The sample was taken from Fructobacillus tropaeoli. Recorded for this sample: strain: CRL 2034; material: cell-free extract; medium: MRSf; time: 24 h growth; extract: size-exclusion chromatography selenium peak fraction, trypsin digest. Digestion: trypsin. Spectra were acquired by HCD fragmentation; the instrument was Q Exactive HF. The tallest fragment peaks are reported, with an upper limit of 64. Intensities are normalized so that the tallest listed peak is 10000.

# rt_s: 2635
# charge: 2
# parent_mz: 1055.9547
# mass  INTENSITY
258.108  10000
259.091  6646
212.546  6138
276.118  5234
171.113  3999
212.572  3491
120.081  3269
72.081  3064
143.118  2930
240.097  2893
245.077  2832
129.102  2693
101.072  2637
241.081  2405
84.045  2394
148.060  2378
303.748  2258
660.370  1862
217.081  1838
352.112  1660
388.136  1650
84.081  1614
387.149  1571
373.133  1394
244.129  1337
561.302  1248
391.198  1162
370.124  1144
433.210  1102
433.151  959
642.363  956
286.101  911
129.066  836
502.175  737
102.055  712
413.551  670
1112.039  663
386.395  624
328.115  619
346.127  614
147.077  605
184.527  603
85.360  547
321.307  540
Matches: {"VAFDKVEEDAGQNSTDEQE": "90%"}
Calculated mass: 2109.8975 Da
Mass error: -1.2 ppm
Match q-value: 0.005
Protein match: DNA-directed RNA polymerase subunit beta (rpoB, A0A3F3HHE0)
Taxon: Fructobacillus tropaeoli
Precursor neutral mass: 2109.895 Da
Marked peaks:
258.108: y2-18
259.091: y2-17
276.118: y2
171.113: b2
120.081: imm F
72.081: imm V
143.118: a2
245.077: internal ED
101.072: imm Q
84.045: imm E-18
148.060: y1
660.370: b6
217.081: internal TD
388.136: y3-17
84.081: imm K-17
387.149: y3-18
373.133: internal DEQ
244.129: internal DK
561.302: b5
391.198: internal FDK
433.210: b4
642.363: b6-18
129.066: internal AG
502.175: y4-18
102.055: imm E